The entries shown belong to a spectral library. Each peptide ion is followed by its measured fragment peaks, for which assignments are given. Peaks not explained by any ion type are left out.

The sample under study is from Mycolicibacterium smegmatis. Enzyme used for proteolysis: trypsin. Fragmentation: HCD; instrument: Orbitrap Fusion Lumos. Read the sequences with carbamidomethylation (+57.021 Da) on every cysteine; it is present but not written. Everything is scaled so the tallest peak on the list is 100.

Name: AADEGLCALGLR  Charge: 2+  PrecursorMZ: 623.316
(115.086,24) = a_2, (143.081,26) = b_2, (175.118,17) = y_1,
(217.081,13) = int(DE-CO), (245.076,24) = int(DE), (258.108,39) = b_3,
(288.203,7) = y_2, (302.097,23) = int(DEG), (345.224,48) = y_3,
(359.155,6) = a_4, (387.151,8) = b_4, (458.307,24) = y_4,
(529.344,31) = y_5, (539.245,5) = b_6-H2O, (689.374,100) = y_6,
(802.458,28) = y_7, (859.479,87) = y_8, (988.521,21) = y_9,
(1103.548,18) = y_10
P(correct): 99%

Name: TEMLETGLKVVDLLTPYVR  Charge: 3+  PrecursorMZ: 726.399
(203.101,50) = a_2, (231.096,100) = b_2, (362.136,51) = b_3,
(534.302,73) = y_4, (635.349,81) = y_5, (748.431,46) = y_6,
(851.987,53) = y_15²⁺, (861.517,29) = y_7, (974.048,51) = y_17²⁺,
(976.542,90) = y_8, (1075.605,38) = y_9
P(correct): 99%

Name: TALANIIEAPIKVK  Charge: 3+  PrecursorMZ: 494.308
(129.102,23) = y_1-H2O, (145.096,100) = a_2, (173.091,63) = b_2,
(286.175,11) = b_3, (292.709,18) = y_5²⁺, (299.170,55) = int(LAN),
(328.227,8) = y_6²⁺, (339.237,17) = int(PIK), (412.253,17) = int(LANI),
(438.306,13) = int(PIKV), (454.227,9) = b_5-NH3, (471.253,17) = b_5,
(566.328,15) = b_6-H2O, (584.339,28) = b_6, (584.410,50) = y_5,
(598.369,15) = y_11²⁺, (654.913,22) = y_12²⁺, (655.446,33) = y_6,
(766.479,20) = y_7-H2O, (784.489,97) = y_7, (897.572,71) = y_8,
(1010.654,15) = y_9, (1124.694,13) = y_10
P(correct): 99%

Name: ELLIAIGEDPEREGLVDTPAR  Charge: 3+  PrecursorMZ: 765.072
(171.112,10) = int(IG), (175.118,5) = y_1, (185.128,6) = int(IA),
(199.180,4) = int(LL-CO), (215.138,33) = a_2, (225.122,10) = b_2-H2O,
(227.175,6) = int(LL), (243.133,44) = b_2, (300.155,7) = int(IGE),
(326.181,6) = y_3-NH3, (338.206,12) = b_3-H2O, (356.217,32) = b_3,
(444.255,56) = y_4, (451.289,12) = b_4-H2O, (512.343,6) = a_5,
(522.326,13) = b_5-H2O, (540.337,14) = b_5, (557.304,6) = y_10²⁺,
(559.282,5) = y_5, (658.351,5) = y_6, (670.349,90) = y_12²⁺,
(727.865,11) = y_13²⁺, (820.894,90) = y_15²⁺, (877.435,53) = y_16²⁺,
(912.954,100) = y_17²⁺, (940.464,35) = y_9-NH3, (969.496,65) = y_18²⁺,
(1026.038,16) = y_19²⁺, (1026.537,23) = y_19²⁺ iso1
P(correct): 99%